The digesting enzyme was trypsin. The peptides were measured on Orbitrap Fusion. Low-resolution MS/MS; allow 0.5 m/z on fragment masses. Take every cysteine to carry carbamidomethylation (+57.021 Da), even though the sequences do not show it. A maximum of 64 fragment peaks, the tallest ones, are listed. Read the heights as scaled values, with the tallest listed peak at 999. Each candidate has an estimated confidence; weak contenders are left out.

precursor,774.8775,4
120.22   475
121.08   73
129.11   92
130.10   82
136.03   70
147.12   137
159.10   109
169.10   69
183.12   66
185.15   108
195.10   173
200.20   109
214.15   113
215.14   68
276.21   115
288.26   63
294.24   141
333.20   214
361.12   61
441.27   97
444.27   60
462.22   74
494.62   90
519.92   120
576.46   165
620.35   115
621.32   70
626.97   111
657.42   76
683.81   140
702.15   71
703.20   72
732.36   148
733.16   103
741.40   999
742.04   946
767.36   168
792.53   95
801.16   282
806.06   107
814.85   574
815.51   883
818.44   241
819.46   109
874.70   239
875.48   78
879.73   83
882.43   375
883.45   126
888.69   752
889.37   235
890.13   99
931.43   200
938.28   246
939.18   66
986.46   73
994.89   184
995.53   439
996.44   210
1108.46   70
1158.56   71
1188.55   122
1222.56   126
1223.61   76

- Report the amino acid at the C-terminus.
  That is lysine (K).

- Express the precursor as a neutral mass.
  Taking the proton mass 1.00728 off the m/z and then multiplying by 4 gives 3095.481 Da.

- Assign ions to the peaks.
  120.22 F immonium | 129.11 y1-H2O | 147.12 y1 | 159.10 W immonium | 195.10 b2 | 276.21 b3-H2O | 294.24 b3 | 333.20 y2 | 441.27 b4 | 444.27 y3-H2O | 462.22 y3 | 494.62 b14 3+ | 519.92 b10 2+ | 576.46 b11 2+ | 620.35 y5 | 626.97 b12 2+ | 657.42 b6 | 683.81 b13 2+ | 732.36 b14-H2O 2+ | 741.40 b14 2+ | 767.36 y6 | 806.06 b15-H2O 2+ | 814.85 b15 2+ | 882.43 y7 | 883.45 y7 isotope | 888.69 b16 2+ | 938.28 b17 2+ | 994.89 b18 2+ | 995.53 y8 | 996.44 y8 isotope | 1108.46 y9 | 1222.56 y10 | 1223.61 y10 isotope

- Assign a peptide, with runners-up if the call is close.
  HGVFTDRPGALTNDFFVNLLDM[Oxidation]GTEWK (high)